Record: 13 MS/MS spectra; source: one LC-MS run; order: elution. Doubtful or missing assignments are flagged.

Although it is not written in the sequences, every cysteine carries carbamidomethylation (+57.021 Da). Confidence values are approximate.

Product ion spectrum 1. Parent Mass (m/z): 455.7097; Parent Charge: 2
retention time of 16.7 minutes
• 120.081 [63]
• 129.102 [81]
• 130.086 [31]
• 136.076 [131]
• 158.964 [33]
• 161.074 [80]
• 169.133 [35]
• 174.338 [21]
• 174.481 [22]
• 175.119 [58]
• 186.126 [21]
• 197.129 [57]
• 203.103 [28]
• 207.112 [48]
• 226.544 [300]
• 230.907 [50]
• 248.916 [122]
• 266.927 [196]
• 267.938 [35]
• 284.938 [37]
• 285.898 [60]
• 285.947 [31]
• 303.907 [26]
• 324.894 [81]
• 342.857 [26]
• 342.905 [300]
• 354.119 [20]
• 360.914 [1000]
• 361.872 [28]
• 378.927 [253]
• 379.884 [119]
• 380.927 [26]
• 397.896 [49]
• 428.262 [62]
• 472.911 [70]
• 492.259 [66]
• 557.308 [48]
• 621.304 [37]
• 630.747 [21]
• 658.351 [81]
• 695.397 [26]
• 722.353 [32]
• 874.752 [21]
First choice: GMTEAVM[Oxidation]R
Posterior probability: 0.90
Close rivals: none
Modified residues: oxidation on M7
Matched peaks:
• 120.081 [63] "unassigned"
• 129.102 [81] "unassigned"
• 130.086 [31] "unassigned"
• 136.076 [131] "unassigned"
• 158.964 [33] "unassigned"
• 161.074 [80] "a2"
• 169.133 [35] "unassigned"
• 174.338 [21] "unassigned"
• 174.481 [22] "unassigned"
• 175.119 [58] "y1"
• 186.126 [21] "unassigned"
• 197.129 [57] "unassigned"
• 203.103 [28] "unassigned"
• 207.112 [48] "unassigned"
• 226.544 [300] "unassigned"
• 230.907 [50] "unassigned"
• 248.916 [122] "unassigned"
• 266.927 [196] "unassigned"
• 267.938 [35] "unassigned"
• 284.938 [37] "unassigned"
• 285.898 [60] "unassigned"
• 285.947 [31] "unassigned"
• 303.907 [26] "unassigned"
• 324.894 [81] "unassigned"
• 342.857 [26] "unassigned"
• 342.905 [300] "unassigned"
• 354.119 [20] "unassigned"
• 360.914 [1000] "unassigned"
• 361.872 [28] "unassigned"
• 378.927 [253] "unassigned"
• 379.884 [119] "unassigned"
• 380.927 [26] "unassigned"
• 397.896 [49] "unassigned"
• 428.262 [62] "y4-CH4SO"
• 472.911 [70] "unassigned"
• 492.259 [66] "y4"
• 557.308 [48] "y5-CH4SO"
• 621.304 [37] "y5"
• 630.747 [21] "unassigned"
• 658.351 [81] "y6-CH4SO"
• 695.397 [26] "unassigned"
• 722.353 [32] "y6"
• 874.752 [21] "unassigned"

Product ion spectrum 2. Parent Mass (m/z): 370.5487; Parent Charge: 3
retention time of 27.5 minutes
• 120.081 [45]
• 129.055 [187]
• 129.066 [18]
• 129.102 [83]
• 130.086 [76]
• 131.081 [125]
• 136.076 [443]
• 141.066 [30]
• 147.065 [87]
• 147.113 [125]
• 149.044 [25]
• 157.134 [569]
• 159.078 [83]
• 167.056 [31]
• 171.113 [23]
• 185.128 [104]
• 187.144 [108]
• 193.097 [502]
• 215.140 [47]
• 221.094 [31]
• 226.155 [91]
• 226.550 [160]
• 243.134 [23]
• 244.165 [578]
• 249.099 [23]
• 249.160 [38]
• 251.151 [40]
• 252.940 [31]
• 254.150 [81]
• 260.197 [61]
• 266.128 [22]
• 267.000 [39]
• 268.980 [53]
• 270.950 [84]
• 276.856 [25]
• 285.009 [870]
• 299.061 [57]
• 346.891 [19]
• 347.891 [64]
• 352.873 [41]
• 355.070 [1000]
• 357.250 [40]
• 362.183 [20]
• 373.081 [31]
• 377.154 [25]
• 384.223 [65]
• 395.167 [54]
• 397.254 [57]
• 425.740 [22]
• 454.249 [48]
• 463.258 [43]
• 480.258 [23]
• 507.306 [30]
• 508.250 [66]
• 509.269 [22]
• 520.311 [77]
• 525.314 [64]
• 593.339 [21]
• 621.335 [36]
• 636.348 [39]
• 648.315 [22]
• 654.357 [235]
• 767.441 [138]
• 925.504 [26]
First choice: ALGTLEQHLK
Posterior probability: 0.99
Close rivals: none
Modified residues: none
Matched peaks:
• 120.081 [45] "unassigned"
• 129.055 [187] "unassigned"
• 129.066 [18] "unassigned"
• 129.102 [83] "y1-H2O"
• 130.086 [76] "y1-NH3"
• 131.081 [125] "unassigned"
• 136.076 [443] "unassigned"
• 141.066 [30] "unassigned"
• 147.065 [87] "unassigned"
• 147.113 [125] "y1"
• 149.044 [25] "unassigned"
• 157.134 [569] "a2"
• 159.078 [83] "unassigned"
• 167.056 [31] "unassigned"
• 171.113 [23] "unassigned"
• 185.128 [104] "b2"
• 187.144 [108] "unassigned"
• 193.097 [502] "unassigned"
• 215.140 [47] "unassigned"
• 221.094 [31] "unassigned"
• 226.155 [91] "unassigned"
• 226.550 [160] "unassigned"
• 243.134 [23] "unassigned"
• 244.165 [578] "unassigned"
• 249.099 [23] "unassigned"
• 249.160 [38] "unassigned"
• 251.151 [40] "unassigned"
• 252.940 [31] "unassigned"
• 254.150 [81] "unassigned"
• 260.197 [61] "y2"
• 266.128 [22] "unassigned"
• 267.000 [39] "unassigned"
• 268.980 [53] "unassigned"
• 270.950 [84] "unassigned"
• 276.856 [25] "unassigned"
• 285.009 [870] "unassigned"
• 299.061 [57] "unassigned"
• 346.891 [19] "unassigned"
• 347.891 [64] "unassigned"
• 352.873 [41] "unassigned"
• 355.070 [1000] "unassigned"
• 357.250 [40] "unassigned"
• 362.183 [20] "unassigned"
• 373.081 [31] "unassigned"
• 377.154 [25] "internal EQH-H2O"
• 384.223 [65] "y6++"
• 395.167 [54] "internal EQH"
• 397.254 [57] "y3"
• 425.740 [22] "y7-H2O++"
• 454.249 [48] "y8-H2O++"
• 463.258 [43] "y8++"
• 480.258 [23] "unassigned"
• 507.306 [30] "y4-H2O"
• 508.250 [66] "internal LEQH"
• 509.269 [22] "unassigned"
• 520.311 [77] "unassigned"
• 525.314 [64] "y4"
• 593.339 [21] "unassigned"
• 621.335 [36] "unassigned"
• 636.348 [39] "y5-H2O"
• 648.315 [22] "unassigned"
• 654.357 [235] "y5"
• 767.441 [138] "y6"
• 925.504 [26] "y8"

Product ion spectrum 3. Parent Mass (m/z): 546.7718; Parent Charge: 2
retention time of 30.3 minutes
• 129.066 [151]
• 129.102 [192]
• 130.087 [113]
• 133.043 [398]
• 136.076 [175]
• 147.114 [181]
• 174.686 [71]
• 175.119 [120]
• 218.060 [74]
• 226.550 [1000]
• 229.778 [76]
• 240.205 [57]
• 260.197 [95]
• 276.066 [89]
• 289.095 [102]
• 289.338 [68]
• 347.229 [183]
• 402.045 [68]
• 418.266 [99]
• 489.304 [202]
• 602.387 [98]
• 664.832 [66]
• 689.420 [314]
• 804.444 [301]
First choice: AGCDSLAASIK
Posterior probability: 0.99
Close rivals: none
Modified residues: only the fixed ones
From protein: NAD-binding protein (FOMPIDRAFT_76463, S8FUQ4)
Matched peaks:
• 129.066 [151] "b2"
• 129.102 [192] "y1-H2O"
• 130.087 [113] "y1-NH3"
• 133.043 [398] "imm C(cam)"
• 136.076 [175] "unassigned"
• 147.114 [181] "y1"
• 174.686 [71] "unassigned"
• 175.119 [120] "unassigned"
• 218.060 [74] "internal GC"
• 226.550 [1000] "unassigned"
• 229.778 [76] "unassigned"
• 240.205 [57] "unassigned"
• 260.197 [95] "y2"
• 276.066 [89] "internal CD"
• 289.095 [102] "b3"
• 289.338 [68] "unassigned"
• 347.229 [183] "y3"
• 402.045 [68] "unassigned"
• 418.266 [99] "y4"
• 489.304 [202] "y5"
• 602.387 [98] "y6"
• 664.832 [66] "unassigned"
• 689.420 [314] "y7"
• 804.444 [301] "y8"

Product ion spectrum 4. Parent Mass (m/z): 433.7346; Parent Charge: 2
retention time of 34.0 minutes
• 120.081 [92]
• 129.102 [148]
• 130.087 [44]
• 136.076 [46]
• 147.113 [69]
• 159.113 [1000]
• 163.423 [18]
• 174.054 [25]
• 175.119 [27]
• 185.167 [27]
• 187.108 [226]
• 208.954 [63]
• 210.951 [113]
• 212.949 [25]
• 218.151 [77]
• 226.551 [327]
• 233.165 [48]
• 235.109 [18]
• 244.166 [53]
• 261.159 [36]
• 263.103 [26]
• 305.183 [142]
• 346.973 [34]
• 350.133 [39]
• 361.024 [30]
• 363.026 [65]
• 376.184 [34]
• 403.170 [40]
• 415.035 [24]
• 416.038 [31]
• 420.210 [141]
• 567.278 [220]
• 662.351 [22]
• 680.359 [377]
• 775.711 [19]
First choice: SVLFDSAK
Posterior probability: 0.99
Close rivals: none
Modified residues: none
From protein: Xylose isomerase-like TIM barrel domain-containing protein (FOMPIDRAFT_1039998, S8EI03)
Matched peaks:
• 120.081 [92] "imm F"
• 129.102 [148] "y1-H2O"
• 130.087 [44] "y1-NH3"
• 136.076 [46] "unassigned"
• 147.113 [69] "y1"
• 159.113 [1000] "a2"
• 163.423 [18] "unassigned"
• 174.054 [25] "unassigned"
• 175.119 [27] "unassigned"
• 185.167 [27] "unassigned"
• 187.108 [226] "b2"
• 208.954 [63] "unassigned"
• 210.951 [113] "unassigned"
• 212.949 [25] "unassigned"
• 218.151 [77] "y2"
• 226.551 [327] "unassigned"
• 233.165 [48] "internal LF-CO"
• 235.109 [18] "internal FD-CO"
• 244.166 [53] "unassigned"
• 261.159 [36] "internal LF"
• 263.103 [26] "internal FD"
• 305.183 [142] "y3"
• 346.973 [34] "unassigned"
• 350.133 [39] "internal FDS"
• 361.024 [30] "unassigned"
• 363.026 [65] "unassigned"
• 376.184 [34] "internal LFD"
• 403.170 [40] "unassigned"
• 415.035 [24] "unassigned"
• 416.038 [31] "unassigned"
• 420.210 [141] "y4"
• 567.278 [220] "y5"
• 662.351 [22] "y6-H2O"
• 680.359 [377] "y6"
• 775.711 [19] "unassigned"

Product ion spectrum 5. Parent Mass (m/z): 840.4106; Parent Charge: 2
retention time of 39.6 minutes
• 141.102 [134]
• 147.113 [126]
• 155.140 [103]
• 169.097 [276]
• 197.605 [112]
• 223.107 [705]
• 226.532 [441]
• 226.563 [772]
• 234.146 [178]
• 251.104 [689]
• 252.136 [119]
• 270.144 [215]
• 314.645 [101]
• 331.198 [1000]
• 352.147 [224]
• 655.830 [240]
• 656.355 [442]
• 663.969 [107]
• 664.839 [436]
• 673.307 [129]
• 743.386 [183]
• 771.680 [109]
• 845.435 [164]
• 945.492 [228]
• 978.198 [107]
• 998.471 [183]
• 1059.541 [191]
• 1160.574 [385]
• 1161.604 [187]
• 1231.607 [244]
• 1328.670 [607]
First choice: SYTPATNTTSPLDPSK
Posterior probability: 0.99
Close rivals: none
Modified residues: none
From protein: cytochrome-b5 reductase (FOMPIDRAFT_161535, S8E7L5)
Matched peaks:
• 141.102 [134] "internal PA-CO"
• 147.113 [126] "y1"
• 155.140 [103] "unassigned"
• 169.097 [276] "internal PA"
• 197.605 [112] "unassigned"
• 223.107 [705] "a2"
• 226.532 [441] "unassigned"
• 226.563 [772] "unassigned"
• 234.146 [178] "y2"
• 251.104 [689] "b2"
• 252.136 [119] "internal TPA-H2O"
• 270.144 [215] "internal TPA"
• 314.645 [101] "unassigned"
• 331.198 [1000] "y3"
• 352.147 [224] "b3"
• 655.830 [240] "y13-H2O++"
• 656.355 [442] "y6"
• 663.969 [107] "unassigned"
• 664.839 [436] "y13++"
• 673.307 [129] "unassigned"
• 743.386 [183] "y7"
• 771.680 [109] "unassigned"
• 845.435 [164] "unassigned"
• 945.492 [228] "y9"
• 978.198 [107] "unassigned"
• 998.471 [183] "unassigned"
• 1059.541 [191] "y10"
• 1160.574 [385] "y11"
• 1161.604 [187] "unassigned"
• 1231.607 [244] "y12"
• 1328.670 [607] "y13"

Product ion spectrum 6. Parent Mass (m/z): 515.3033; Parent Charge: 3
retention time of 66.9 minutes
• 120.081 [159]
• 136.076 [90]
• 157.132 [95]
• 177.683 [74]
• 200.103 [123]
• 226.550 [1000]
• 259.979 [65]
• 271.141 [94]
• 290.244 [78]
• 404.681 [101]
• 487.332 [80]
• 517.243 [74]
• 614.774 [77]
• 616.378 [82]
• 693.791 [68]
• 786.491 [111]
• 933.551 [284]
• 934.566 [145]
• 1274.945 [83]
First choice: GGIAAQIFAVEAIRK
Posterior probability: 0.85
Close rivals: none
Modified residues: none
Matched peaks:
• 120.081 [159] "imm F"
• 136.076 [90] "unassigned"
• 157.132 [95] "unassigned"
• 177.683 [74] "unassigned"
• 200.103 [123] "unassigned"
• 226.550 [1000] "unassigned"
• 259.979 [65] "unassigned"
• 271.141 [94] "internal AAQ"
• 290.244 [78] "unassigned"
• 404.681 [101] "unassigned"
• 487.332 [80] "y4"
• 517.243 [74] "unassigned"
• 614.774 [77] "unassigned"
• 616.378 [82] "y5"
• 693.791 [68] "unassigned"
• 786.491 [111] "y7"
• 933.551 [284] "y8"
• 934.566 [145] "unassigned"
• 1274.945 [83] "unassigned"

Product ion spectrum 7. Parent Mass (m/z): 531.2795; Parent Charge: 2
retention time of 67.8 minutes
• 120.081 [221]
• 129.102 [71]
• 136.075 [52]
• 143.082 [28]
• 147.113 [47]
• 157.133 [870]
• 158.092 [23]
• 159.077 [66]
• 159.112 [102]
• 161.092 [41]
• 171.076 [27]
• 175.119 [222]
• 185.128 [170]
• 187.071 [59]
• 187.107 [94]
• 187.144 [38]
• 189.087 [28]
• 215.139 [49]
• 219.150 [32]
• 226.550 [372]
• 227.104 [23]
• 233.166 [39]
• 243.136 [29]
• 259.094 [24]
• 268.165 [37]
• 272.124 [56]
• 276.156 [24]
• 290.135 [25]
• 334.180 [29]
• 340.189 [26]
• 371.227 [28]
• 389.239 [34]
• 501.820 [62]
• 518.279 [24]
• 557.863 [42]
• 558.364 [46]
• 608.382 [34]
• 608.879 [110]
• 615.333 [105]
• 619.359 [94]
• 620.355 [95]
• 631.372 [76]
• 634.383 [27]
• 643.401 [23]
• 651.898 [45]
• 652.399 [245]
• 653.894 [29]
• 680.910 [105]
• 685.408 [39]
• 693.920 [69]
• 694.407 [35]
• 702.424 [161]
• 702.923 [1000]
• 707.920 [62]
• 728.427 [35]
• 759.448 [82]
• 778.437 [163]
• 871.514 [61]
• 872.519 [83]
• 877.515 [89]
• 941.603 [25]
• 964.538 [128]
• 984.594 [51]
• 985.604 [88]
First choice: DAFLPELEK
Posterior probability: 0.90
Close rivals: none
Modified residues: none
Matched peaks:
• 120.081 [221] "imm F"
• 129.102 [71] "y1-H2O"
• 136.075 [52] "unassigned"
• 143.082 [28] "unassigned"
• 147.113 [47] "y1"
• 157.133 [870] "unassigned"
• 158.092 [23] "unassigned"
• 159.077 [66] "a2"
• 159.112 [102] "unassigned"
• 161.092 [41] "unassigned"
• 171.076 [27] "unassigned"
• 175.119 [222] "unassigned"
• 185.128 [170] "unassigned"
• 187.071 [59] "b2"
• 187.107 [94] "unassigned"
• 187.144 [38] "unassigned"
• 189.087 [28] "unassigned"
• 215.139 [49] "unassigned"
• 219.150 [32] "unassigned"
• 226.550 [372] "unassigned"
• 227.104 [23] "unassigned"
• 233.166 [39] "unassigned"
• 243.136 [29] "unassigned"
• 259.094 [24] "unassigned"
• 268.165 [37] "unassigned"
• 272.124 [56] "unassigned"
• 276.156 [24] "y2"
• 290.135 [25] "unassigned"
• 334.180 [29] "unassigned"
• 340.189 [26] "unassigned"
• 371.227 [28] "y3-H2O"
• 389.239 [34] "y3"
• 501.820 [62] "unassigned"
• 518.279 [24] "y4"
• 557.863 [42] "unassigned"
• 558.364 [46] "unassigned"
• 608.382 [34] "unassigned"
• 608.879 [110] "unassigned"
• 615.333 [105] "y5"
• 619.359 [94] "unassigned"
• 620.355 [95] "unassigned"
• 631.372 [76] "unassigned"
• 634.383 [27] "unassigned"
• 643.401 [23] "unassigned"
• 651.898 [45] "unassigned"
• 652.399 [245] "unassigned"
• 653.894 [29] "unassigned"
• 680.910 [105] "unassigned"
• 685.408 [39] "unassigned"
• 693.920 [69] "unassigned"
• 694.407 [35] "unassigned"
• 702.424 [161] "unassigned"
• 702.923 [1000] "unassigned"
• 707.920 [62] "unassigned"
• 728.427 [35] "y6"
• 759.448 [82] "unassigned"
• 778.437 [163] "unassigned"
• 871.514 [61] "unassigned"
• 872.519 [83] "unassigned"
• 877.515 [89] "unassigned"
• 941.603 [25] "unassigned"
• 964.538 [128] "unassigned"
• 984.594 [51] "unassigned"
• 985.604 [88] "unassigned"

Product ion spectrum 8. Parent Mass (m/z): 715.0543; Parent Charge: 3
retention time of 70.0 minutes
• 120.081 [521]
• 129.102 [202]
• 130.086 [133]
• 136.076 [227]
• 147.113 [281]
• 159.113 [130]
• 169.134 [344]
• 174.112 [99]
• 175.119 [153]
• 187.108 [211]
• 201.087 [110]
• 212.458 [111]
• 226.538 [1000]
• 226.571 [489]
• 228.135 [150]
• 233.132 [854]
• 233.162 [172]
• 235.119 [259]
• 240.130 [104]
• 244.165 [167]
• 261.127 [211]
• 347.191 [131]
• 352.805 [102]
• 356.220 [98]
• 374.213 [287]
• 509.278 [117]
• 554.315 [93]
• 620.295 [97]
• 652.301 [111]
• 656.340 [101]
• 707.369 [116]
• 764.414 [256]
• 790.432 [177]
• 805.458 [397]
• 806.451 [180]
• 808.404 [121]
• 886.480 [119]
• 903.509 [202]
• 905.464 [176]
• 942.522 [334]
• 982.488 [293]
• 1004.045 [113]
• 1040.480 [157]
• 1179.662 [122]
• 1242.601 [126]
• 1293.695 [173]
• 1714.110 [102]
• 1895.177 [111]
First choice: M[Oxidation]ILLEPHNYIIQTTLAEK
Posterior probability: 0.99
Close rivals: none
Modified residues: oxidation on M1
From protein: Arp2/3 complex 34 kDa subunit (FOMPIDRAFT_162548, S8DLP8)
Matched peaks:
• 120.081 [521] "unassigned"
• 129.102 [202] "y1-H2O"
• 130.086 [133] "y1-NH3"
• 136.076 [227] "imm Y"
• 147.113 [281] "y1"
• 159.113 [130] "unassigned"
• 169.134 [344] "unassigned"
• 174.112 [99] "unassigned"
• 175.119 [153] "unassigned"
• 187.108 [211] "unassigned"
• 201.087 [110] "unassigned"
• 212.458 [111] "unassigned"
• 226.538 [1000] "unassigned"
• 226.571 [489] "unassigned"
• 228.135 [150] "unassigned"
• 233.132 [854] "a2"
• 233.162 [172] "unassigned"
• 235.119 [259] "unassigned"
• 240.130 [104] "unassigned"
• 244.165 [167] "unassigned"
• 261.127 [211] "b2"
• 347.191 [131] "y3"
• 352.805 [102] "unassigned"
• 356.220 [98] "internal LLE"
• 374.213 [287] "b3"
• 509.278 [117] "unassigned"
• 554.315 [93] "unassigned"
• 620.295 [97] "unassigned"
• 652.301 [111] "unassigned"
• 656.340 [101] "unassigned"
• 707.369 [116] "y12-NH3++"
• 764.414 [256] "y13++"
• 790.432 [177] "y7"
• 805.458 [397] "unassigned"
• 806.451 [180] "unassigned"
• 808.404 [121] "unassigned"
• 886.480 [119] "y8-NH3"
• 903.509 [202] "y8"
• 905.464 [176] "unassigned"
• 942.522 [334] "unassigned"
• 982.488 [293] "unassigned"
• 1004.045 [113] "unassigned"
• 1040.480 [157] "unassigned"
• 1179.662 [122] "y10"
• 1242.601 [126] "unassigned"
• 1293.695 [173] "y11"
• 1714.110 [102] "unassigned"
• 1895.177 [111] "unassigned"

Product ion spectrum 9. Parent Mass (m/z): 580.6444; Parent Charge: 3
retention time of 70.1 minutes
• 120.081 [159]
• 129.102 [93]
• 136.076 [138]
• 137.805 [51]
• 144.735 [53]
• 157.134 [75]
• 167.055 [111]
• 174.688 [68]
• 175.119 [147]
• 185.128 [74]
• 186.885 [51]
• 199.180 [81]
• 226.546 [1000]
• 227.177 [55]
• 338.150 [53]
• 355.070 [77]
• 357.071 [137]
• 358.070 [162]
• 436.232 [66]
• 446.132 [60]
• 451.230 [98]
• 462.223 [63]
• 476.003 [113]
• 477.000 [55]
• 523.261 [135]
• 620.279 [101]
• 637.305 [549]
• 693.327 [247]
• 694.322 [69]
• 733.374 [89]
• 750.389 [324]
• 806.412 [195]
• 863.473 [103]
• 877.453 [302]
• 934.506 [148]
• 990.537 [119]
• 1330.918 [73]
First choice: AHEIQGGLALLNSFNR
Posterior probability: 0.99
Close rivals: none
Modified residues: none
Matched peaks:
• 120.081 [159] "imm F"
• 129.102 [93] "unassigned"
• 136.076 [138] "unassigned"
• 137.805 [51] "unassigned"
• 144.735 [53] "unassigned"
• 157.134 [75] "internal LA-CO"
• 167.055 [111] "unassigned"
• 174.688 [68] "unassigned"
• 175.119 [147] "y1"
• 185.128 [74] "internal LA"
• 186.885 [51] "unassigned"
• 199.180 [81] "internal LL-CO"
• 226.546 [1000] "unassigned"
• 227.177 [55] "internal LL"
• 338.150 [53] "b3"
• 355.070 [77] "unassigned"
• 357.071 [137] "unassigned"
• 358.070 [162] "unassigned"
• 436.232 [66] "y3"
• 446.132 [60] "unassigned"
• 451.230 [98] "b4"
• 462.223 [63] "unassigned"
• 476.003 [113] "unassigned"
• 477.000 [55] "unassigned"
• 523.261 [135] "y4"
• 620.279 [101] "y5-NH3"
• 637.305 [549] "y5"
• 693.327 [247] "b7"
• 694.322 [69] "unassigned"
• 733.374 [89] "unassigned"
• 750.389 [324] "y6"
• 806.412 [195] "b8"
• 863.473 [103] "y7"
• 877.453 [302] "b9"
• 934.506 [148] "y8"
• 990.537 [119] "b10"
• 1330.918 [73] "unassigned"

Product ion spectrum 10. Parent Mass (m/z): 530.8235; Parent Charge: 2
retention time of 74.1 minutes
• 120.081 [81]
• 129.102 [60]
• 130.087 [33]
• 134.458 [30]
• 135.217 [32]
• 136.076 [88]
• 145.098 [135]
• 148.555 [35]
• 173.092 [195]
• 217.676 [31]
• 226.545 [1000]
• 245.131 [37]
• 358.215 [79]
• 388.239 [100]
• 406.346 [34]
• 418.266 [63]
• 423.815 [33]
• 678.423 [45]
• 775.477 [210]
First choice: TAIPFLIGTK
Posterior probability: 0.90
Close rivals: none
Modified residues: none
Matched peaks:
• 120.081 [81] "imm F"
• 129.102 [60] "y1-H2O"
• 130.087 [33] "y1-NH3"
• 134.458 [30] "unassigned"
• 135.217 [32] "unassigned"
• 136.076 [88] "unassigned"
• 145.098 [135] "a2"
• 148.555 [35] "unassigned"
• 173.092 [195] "b2"
• 217.676 [31] "unassigned"
• 226.545 [1000] "unassigned"
• 245.131 [37] "unassigned"
• 358.215 [79] "internal IPF"
• 388.239 [100] "y7++"
• 406.346 [34] "unassigned"
• 418.266 [63] "y4"
• 423.815 [33] "unassigned"
• 678.423 [45] "y6"
• 775.477 [210] "y7"

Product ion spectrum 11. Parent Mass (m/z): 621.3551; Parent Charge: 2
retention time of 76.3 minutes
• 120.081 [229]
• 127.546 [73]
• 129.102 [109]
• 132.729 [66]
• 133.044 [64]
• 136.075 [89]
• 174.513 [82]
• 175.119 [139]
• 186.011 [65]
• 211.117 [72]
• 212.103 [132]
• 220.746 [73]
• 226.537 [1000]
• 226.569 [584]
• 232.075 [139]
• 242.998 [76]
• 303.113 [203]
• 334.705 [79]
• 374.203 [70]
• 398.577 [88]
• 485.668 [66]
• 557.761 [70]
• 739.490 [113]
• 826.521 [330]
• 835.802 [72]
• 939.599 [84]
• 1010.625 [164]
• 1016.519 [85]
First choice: ACALSGLAPLLR
Posterior probability: 0.90
Close rivals: none
Modified residues: only the fixed ones
Matched peaks:
• 120.081 [229] "unassigned"
• 127.546 [73] "unassigned"
• 129.102 [109] "unassigned"
• 132.729 [66] "unassigned"
• 133.044 [64] "imm C(cam)"
• 136.075 [89] "unassigned"
• 174.513 [82] "unassigned"
• 175.119 [139] "y1"
• 186.011 [65] "unassigned"
• 211.117 [72] "unassigned"
• 212.103 [132] "unassigned"
• 220.746 [73] "unassigned"
• 226.537 [1000] "unassigned"
• 226.569 [584] "unassigned"
• 232.075 [139] "b2"
• 242.998 [76] "unassigned"
• 303.113 [203] "b3"
• 334.705 [79] "unassigned"
• 374.203 [70] "unassigned"
• 398.577 [88] "unassigned"
• 485.668 [66] "unassigned"
• 557.761 [70] "unassigned"
• 739.490 [113] "y7"
• 826.521 [330] "y8"
• 835.802 [72] "unassigned"
• 939.599 [84] "y9"
• 1010.625 [164] "unassigned"
• 1016.519 [85] "unassigned"

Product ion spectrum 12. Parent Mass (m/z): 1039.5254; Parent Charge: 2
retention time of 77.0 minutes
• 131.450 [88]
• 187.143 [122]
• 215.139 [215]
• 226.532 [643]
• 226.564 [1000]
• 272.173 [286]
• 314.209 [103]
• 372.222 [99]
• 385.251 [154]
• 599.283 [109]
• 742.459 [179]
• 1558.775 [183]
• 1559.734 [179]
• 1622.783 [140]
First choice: TIVAAGGMESM[Oxidation]SNAPFLLPR
Posterior probability: 0.45
Close rivals: TIVAAGGM[Oxidation]ESMSNAPFLLPR (confidence 0.40)
Positional isomers that this scan does not fully resolve.
From protein: acetyl-CoA C-acetyltransferase (FOMPIDRAFT_1025840, S8DPX5)
Matched peaks (top candidate):
• 131.450 [88] "unassigned"
• 187.143 [122] "a2"
• 215.139 [215] "b2"
• 226.532 [643] "unassigned"
• 226.564 [1000] "unassigned"
• 272.173 [286] "y2"
• 314.209 [103] "b3"
• 372.222 [99] "unassigned"
• 385.251 [154] "b4"
• 599.283 [109] "unassigned"
• 742.459 [179] "y6"
• 1558.775 [183] "y15-CH4SO"
• 1559.734 [179] "unassigned"
• 1622.783 [140] "y15"

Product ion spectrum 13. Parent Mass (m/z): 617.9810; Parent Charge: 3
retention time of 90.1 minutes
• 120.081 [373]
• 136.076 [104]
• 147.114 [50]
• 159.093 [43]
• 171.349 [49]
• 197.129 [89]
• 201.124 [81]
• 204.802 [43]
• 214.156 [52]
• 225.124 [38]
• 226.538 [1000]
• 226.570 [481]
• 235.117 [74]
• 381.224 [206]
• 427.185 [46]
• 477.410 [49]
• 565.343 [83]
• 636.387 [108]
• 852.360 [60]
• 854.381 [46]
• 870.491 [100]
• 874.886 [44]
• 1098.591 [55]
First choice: QLSDYFDLSFAALPHK
Posterior probability: 0.90
Close rivals: none
Modified residues: none
Matched peaks:
• 120.081 [373] "imm F"
• 136.076 [104] "imm Y"
• 147.114 [50] "y1"
• 159.093 [43] "unassigned"
• 171.349 [49] "unassigned"
• 197.129 [89] "unassigned"
• 201.124 [81] "unassigned"
• 204.802 [43] "unassigned"
• 214.156 [52] "a2"
• 225.124 [38] "b2-NH3"
• 226.538 [1000] "unassigned"
• 226.570 [481] "unassigned"
• 235.117 [74] "unassigned"
• 381.224 [206] "y3"
• 427.185 [46] "b4-NH3"
• 477.410 [49] "unassigned"
• 565.343 [83] "y5"
• 636.387 [108] "y6"
• 852.360 [60] "unassigned"
• 854.381 [46] "unassigned"
• 870.491 [100] "y8"
• 874.886 [44] "unassigned"
• 1098.591 [55] "y10"

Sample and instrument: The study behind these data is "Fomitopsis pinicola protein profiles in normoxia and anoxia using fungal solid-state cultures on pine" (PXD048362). The sample was obtained from Fomitopsis pinicola. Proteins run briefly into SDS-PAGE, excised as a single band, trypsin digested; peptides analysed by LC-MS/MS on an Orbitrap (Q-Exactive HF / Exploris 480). Digest: trypsin. The instrument was Orbitrap Exploris 480.